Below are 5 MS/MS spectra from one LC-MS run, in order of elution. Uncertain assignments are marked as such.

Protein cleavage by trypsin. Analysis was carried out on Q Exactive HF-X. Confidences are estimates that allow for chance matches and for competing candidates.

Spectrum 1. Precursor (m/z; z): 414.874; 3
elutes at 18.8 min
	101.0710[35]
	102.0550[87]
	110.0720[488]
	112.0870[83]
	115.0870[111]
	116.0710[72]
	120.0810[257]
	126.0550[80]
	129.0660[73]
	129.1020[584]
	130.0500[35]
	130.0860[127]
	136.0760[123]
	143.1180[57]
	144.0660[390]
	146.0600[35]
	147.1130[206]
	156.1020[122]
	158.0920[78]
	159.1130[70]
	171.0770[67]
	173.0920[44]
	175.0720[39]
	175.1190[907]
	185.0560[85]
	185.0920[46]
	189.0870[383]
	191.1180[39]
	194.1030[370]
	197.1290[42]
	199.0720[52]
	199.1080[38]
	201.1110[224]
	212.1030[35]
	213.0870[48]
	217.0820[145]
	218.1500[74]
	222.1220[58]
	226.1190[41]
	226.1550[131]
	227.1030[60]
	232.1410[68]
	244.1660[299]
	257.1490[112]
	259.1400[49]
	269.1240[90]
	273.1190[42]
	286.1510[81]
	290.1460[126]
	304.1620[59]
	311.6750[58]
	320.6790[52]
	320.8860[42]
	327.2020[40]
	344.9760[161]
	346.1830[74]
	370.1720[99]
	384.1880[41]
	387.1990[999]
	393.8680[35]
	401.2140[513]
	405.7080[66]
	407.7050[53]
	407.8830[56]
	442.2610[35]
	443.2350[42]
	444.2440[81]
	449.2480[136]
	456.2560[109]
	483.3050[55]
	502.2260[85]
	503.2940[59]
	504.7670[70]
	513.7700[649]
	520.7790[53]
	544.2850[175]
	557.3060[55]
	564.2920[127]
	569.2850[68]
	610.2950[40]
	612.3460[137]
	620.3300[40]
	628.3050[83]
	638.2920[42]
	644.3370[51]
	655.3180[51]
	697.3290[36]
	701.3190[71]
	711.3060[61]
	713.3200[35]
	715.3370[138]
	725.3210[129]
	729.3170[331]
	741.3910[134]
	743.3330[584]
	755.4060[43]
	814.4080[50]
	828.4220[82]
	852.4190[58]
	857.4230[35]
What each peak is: -
Leading candidate: unidentified

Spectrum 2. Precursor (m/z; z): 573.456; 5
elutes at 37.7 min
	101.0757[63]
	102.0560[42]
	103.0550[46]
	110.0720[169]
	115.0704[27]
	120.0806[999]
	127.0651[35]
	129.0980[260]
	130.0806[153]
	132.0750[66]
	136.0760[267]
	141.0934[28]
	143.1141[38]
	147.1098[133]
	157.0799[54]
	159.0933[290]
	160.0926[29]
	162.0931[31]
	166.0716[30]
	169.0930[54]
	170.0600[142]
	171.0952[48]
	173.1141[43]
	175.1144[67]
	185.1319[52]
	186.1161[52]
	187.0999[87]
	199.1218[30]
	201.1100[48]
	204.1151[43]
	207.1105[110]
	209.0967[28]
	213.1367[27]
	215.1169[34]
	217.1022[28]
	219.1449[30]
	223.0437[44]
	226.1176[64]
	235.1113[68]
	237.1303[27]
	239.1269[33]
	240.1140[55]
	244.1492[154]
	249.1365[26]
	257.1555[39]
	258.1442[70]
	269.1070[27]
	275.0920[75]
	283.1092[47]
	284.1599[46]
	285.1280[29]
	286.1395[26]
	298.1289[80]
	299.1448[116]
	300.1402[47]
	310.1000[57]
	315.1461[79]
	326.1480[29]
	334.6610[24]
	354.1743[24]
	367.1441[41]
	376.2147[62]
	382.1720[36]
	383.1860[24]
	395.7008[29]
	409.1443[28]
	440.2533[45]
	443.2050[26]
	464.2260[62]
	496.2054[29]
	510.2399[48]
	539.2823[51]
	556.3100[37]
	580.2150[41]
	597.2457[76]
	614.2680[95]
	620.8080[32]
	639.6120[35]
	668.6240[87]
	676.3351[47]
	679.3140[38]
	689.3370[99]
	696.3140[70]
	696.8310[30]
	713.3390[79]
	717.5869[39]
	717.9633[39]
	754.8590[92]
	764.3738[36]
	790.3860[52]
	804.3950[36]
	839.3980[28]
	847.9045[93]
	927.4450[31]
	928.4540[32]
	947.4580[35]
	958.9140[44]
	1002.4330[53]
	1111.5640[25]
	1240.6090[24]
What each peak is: y3 +TQK 376.21, y4 +Y 539.28, y5 +H 676.34, y5+++ 226.12, y6 +N 790.39, y6++ 395.70, y7 +H 927.45, y7++ 464.23, y9 +AL 1111.56, y10 +E 1240.61, y10++ 620.81, y11++ +H 689.34, b2 +WQ 315.15, y2-NH3 258.14, imm(E) 102.06, imm(H) 110.07, imm(Y) 136.08, imm(W) 159.09, y7 isotope 928.45
Leading candidate: WQEGDTYTC[+57.0215]VVM[+15.9949]HEALHNHYTQK - low, 50%; alternatively W[+15.9949]QEGDTYTC[+57.0215]VVMHEALHNHYTQK - low, 40%
Localization is not certain.

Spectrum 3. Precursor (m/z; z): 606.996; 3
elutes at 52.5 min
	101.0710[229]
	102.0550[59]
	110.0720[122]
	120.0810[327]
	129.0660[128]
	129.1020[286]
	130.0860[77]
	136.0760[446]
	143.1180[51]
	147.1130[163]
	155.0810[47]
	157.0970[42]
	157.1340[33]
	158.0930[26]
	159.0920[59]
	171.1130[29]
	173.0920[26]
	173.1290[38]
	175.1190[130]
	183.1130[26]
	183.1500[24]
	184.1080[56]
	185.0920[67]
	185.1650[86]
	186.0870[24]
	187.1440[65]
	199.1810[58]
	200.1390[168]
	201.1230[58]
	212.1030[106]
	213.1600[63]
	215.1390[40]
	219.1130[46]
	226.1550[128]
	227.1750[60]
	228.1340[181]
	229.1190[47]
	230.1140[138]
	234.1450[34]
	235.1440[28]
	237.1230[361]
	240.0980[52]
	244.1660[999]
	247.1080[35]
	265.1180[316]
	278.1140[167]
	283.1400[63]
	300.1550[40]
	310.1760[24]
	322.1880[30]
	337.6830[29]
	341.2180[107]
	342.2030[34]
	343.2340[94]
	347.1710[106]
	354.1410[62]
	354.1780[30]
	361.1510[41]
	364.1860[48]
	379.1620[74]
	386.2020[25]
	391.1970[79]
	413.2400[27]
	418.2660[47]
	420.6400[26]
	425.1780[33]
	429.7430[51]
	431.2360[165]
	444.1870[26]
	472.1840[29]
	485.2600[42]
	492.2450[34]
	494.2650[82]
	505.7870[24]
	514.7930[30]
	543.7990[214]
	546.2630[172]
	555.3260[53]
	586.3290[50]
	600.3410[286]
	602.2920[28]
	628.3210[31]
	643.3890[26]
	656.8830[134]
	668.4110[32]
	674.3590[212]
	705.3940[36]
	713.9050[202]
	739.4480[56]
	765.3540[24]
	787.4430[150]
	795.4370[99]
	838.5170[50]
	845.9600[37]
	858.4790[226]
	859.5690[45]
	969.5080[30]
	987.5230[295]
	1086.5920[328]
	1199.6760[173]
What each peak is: -
Leading candidate: no reliable match

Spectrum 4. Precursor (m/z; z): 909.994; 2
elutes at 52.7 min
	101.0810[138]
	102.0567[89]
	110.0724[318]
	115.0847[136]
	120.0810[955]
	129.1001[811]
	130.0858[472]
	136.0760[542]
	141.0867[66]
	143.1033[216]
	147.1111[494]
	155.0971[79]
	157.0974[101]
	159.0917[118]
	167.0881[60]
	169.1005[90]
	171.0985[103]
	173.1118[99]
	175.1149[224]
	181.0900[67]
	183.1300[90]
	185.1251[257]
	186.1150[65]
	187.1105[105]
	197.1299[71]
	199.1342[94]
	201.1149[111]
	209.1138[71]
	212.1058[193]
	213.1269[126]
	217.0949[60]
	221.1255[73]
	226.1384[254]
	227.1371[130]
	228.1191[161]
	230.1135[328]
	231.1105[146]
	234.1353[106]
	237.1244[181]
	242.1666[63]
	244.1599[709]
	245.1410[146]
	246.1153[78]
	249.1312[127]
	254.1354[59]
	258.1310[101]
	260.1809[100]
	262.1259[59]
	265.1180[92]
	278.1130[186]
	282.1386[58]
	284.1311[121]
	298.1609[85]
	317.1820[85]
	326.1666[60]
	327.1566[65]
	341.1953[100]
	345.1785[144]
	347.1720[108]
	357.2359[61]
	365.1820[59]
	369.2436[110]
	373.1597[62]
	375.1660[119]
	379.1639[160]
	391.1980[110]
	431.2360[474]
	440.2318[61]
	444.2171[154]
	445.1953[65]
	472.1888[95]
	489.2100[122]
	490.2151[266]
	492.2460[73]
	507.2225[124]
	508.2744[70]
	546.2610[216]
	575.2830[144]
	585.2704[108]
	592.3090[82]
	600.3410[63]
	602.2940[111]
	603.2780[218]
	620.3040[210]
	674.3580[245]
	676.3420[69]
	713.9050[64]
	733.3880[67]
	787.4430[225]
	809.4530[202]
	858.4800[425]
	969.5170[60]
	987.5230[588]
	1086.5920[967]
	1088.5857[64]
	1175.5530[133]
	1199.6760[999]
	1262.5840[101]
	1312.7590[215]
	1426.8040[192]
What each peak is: y3 +QQR 431.24, y4 +D 546.26, y6 +VK[+14.0157] 787.44, y7 +A 858.48, y8 +E 987.52, y9 +V 1086.59, y10 +I 1199.68, y10++ 600.34, y11 +I 1312.76, y12 +N 1426.80, y12++ 713.91, b3 +GAT 230.11, b5 +YN 507.22, b6 +I 620.30, b7 +I 733.39, y8-H2O 969.52, b3-H2O 212.11, b4-H2O 375.17, b5-H2O 489.21, b6-H2O 602.29, b6-NH3 603.28, a6 592.31, internal TYN 379.16, internal YNI 391.20, internal TYNI 492.25, imm(E) 102.06, imm(Y) 136.08
Leading candidate: GATYNIIVEAVK[+14.0157]DQQR - very low, 35%; alternatively another sequence or form - medium, 65%

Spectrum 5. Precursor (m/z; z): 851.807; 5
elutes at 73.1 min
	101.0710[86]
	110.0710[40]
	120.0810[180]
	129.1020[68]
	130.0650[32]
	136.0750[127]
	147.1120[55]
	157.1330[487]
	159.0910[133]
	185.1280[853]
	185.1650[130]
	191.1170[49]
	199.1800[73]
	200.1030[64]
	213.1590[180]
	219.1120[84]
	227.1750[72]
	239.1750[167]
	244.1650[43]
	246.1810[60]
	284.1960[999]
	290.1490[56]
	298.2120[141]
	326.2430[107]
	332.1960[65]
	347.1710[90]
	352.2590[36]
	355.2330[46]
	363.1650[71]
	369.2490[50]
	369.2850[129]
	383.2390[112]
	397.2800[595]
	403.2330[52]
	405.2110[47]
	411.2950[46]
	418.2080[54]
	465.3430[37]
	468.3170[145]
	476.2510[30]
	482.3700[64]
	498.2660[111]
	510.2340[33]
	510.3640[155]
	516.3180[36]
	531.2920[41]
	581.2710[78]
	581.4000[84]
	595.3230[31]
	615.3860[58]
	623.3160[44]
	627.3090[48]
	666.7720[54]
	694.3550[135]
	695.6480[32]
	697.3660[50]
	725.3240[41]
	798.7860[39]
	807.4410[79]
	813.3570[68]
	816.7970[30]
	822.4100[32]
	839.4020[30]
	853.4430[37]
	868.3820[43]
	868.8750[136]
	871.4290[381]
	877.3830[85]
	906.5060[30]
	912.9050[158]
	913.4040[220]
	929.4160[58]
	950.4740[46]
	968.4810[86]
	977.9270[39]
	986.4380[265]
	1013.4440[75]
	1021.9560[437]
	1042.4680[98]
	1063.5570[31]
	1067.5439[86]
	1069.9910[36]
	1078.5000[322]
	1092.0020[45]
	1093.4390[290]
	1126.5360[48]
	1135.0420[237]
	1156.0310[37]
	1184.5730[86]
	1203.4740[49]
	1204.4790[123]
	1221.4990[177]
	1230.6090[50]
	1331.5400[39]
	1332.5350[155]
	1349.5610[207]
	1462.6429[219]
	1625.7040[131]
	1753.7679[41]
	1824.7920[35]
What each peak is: -
Leading candidate: no confident match